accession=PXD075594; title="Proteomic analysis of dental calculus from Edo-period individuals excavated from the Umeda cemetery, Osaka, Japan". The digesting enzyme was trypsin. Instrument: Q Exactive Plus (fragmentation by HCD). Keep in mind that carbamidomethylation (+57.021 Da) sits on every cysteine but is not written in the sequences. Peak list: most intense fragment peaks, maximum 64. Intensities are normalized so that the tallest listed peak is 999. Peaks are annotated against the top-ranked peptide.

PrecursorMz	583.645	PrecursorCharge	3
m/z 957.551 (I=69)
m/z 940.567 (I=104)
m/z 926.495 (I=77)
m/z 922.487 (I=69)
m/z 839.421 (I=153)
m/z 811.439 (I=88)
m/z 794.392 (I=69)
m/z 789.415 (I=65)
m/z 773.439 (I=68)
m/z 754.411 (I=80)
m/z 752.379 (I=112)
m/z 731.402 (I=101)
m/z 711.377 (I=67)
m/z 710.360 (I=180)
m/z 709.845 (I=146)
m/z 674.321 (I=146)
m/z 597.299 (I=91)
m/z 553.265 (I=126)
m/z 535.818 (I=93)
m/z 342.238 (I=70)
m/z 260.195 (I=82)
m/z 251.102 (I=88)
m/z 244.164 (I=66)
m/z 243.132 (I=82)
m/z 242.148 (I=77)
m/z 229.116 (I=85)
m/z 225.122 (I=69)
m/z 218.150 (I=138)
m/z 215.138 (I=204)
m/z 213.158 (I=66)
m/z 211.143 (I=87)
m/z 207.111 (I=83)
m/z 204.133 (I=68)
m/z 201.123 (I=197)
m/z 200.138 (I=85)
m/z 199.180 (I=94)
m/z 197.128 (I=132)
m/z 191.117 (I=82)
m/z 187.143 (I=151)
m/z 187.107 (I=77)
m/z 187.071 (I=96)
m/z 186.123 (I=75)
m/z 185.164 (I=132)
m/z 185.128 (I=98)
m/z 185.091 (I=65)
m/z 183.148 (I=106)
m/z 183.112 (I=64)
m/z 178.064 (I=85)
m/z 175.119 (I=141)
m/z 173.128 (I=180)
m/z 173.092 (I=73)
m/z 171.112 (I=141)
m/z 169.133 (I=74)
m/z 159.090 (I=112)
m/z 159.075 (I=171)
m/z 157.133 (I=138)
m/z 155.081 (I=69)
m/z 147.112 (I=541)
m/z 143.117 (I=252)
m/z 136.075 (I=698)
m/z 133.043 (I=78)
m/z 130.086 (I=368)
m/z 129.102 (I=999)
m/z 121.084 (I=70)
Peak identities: 147.112 is y(1), 218.150 is y(2), 773.439 is y(7), 597.299 is b(5), 839.421 is b(7), 553.265 is b(9) 2+, 674.321 is b(11) 2+, 709.845 is b(12) 2+, 129.102 is y(1)-H2O, 130.086 is y(1)-NH3, 200.138 is y(2)-H2O, 201.123 is y(2)-NH3
Proposed peptides:
- RDPEVLEHQ(deam)LEALAK, probability 0.99
Formula: C76H125N21O26
Bonds covered: 8 of 14
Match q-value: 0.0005